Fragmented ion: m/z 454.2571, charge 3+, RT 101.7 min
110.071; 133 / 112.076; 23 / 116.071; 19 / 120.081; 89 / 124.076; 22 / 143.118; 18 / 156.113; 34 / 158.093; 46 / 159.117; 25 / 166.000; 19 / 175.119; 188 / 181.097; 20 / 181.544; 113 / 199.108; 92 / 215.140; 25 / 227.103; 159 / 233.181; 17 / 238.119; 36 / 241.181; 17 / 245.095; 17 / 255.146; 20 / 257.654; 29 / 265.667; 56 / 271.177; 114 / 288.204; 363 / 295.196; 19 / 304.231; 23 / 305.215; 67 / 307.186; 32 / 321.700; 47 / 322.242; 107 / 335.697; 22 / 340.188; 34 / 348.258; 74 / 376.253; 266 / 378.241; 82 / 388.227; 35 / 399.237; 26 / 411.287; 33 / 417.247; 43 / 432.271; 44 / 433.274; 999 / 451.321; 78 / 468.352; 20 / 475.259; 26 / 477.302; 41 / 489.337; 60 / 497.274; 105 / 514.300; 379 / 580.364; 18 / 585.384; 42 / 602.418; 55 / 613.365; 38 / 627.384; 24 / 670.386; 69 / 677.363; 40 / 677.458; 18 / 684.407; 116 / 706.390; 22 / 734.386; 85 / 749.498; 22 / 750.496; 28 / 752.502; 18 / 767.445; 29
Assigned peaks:
m/z 158.093: y1-NH3
m/z 175.119: y1
m/z 199.108: internal-PE-CO
m/z 227.103: internal-PE
m/z 245.095: internal-PM[+15.9949]
m/z 257.654: y4++
m/z 271.177: y2-NH3
m/z 288.204: y2
m/z 305.215: whole tag
m/z 340.188: internal-LPE
m/z 348.258: a1
m/z 376.253: b1
m/z 399.237: y3-H2O
m/z 417.247: y3
m/z 433.274: b2
m/z 497.274: y4-NH3
m/z 514.300: y4
m/z 613.365: b4-CH4SO
m/z 627.384: y5
m/z 670.386: b5-CH4SO
m/z 677.363: b4
m/z 684.407: y6
m/z 706.390: a5
m/z 734.386: b5
m/z 767.445: y7-CH4SO
Best match: [+304.2071]-AGPM[+15.9949]GLPEIR
Conf.: very high
PTMs: a TMTpro tag on the N-terminus and oxidation on M4 | Elemental formula: C53[13C]7H102N14[15N]2O17S | Precursor mass error: -0.8 ppm | Bond coverage: 8 of 9 | Protein: Phosphatase and actin regulator 1 (Phactr1, Q2M3X8) | Taxon: Mus musculus | Precursor neutral mass: 1359.749 Da | Order not fixed by the main ion series: P3-M4

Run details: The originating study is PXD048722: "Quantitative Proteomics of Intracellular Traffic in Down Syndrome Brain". The analysed material came from Mus musculus. Conditions of this sample: strain: Ts65Dn x B6C3F1 offspring; material: cerebral cortex synaptic fraction; extract: Triton-insoluble synaptic fraction. Proteins were proteolysed with trypsin. Acquired on Orbitrap Fusion.